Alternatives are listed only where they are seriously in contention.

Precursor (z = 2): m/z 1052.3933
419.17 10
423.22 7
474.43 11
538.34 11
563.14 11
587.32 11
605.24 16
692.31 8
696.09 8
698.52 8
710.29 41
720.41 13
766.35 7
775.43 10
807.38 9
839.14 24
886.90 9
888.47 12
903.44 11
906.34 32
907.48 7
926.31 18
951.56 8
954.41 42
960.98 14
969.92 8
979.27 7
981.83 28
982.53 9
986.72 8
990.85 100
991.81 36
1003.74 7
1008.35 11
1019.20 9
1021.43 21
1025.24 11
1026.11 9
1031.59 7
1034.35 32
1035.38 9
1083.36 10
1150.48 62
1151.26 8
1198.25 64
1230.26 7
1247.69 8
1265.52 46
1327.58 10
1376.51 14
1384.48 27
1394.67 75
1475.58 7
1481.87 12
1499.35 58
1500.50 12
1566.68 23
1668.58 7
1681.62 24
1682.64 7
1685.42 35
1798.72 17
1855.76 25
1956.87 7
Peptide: YAALSVDGEDEDEGDDC(pam)TE, 90%
Theoretical neutral mass: 2102.7746 Da | Precursor error: -1.2 ppm | Source protein: Eukaryotic translation initiation factor 4B (Eif4b, Q8BGD9) | Taxon: Mus musculus | Precursor neutral mass: 2102.772 Da
Peak assignments: {"423.22": "y3", "538.34": "y4", "710.29": "y6", "839.14": "y7", "954.41": "y8", "1083.36": "y9", "1198.25": "y10", "1327.58": "y11", "1384.48": "y12", "1499.35": "y13", "1685.42": "y15", "1798.72": "y16", "419.17": "b4", "605.24": "b6", "720.41": "b7", "906.34": "b9", "1021.43": "b10", "1150.48": "b11", "1265.52": "b12", "1394.67": "b13", "1566.68": "b15", "1681.62": "b16", "1855.76": "b17", "1956.87": "b18", "587.32": "b6-H2O", "888.47": "b9-H2O", "1247.69": "b12-H2O", "1376.51": "b13-H2O", "692.31": "a7 or y6-H2O", "907.48": "b9 isotope", "1500.50": "y13 isotope", "1682.64": "b16 isotope"}

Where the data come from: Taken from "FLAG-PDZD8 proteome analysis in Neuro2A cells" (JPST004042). The sample was prepared from Mus musculus. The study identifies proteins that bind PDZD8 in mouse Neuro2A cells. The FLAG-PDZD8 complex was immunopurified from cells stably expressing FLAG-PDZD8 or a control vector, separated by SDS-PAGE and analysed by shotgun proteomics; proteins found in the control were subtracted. FLAG immunoprecipitation from whole cell extracts, SDS-PAGE with silver staining, in-gel digestion implied, shotgun LC-MS/MS on an LTQ Orbitrap. Conditions of this sample: strain: Neuro2A; material: cells; extract: anti-FLAG immunoprecipitate, SDS-PAGE separated. Proteolysis was carried out with trypsin. The instrument used was LTQ Orbitrap. Expect fragment mass errors of up to 0.5 m/z.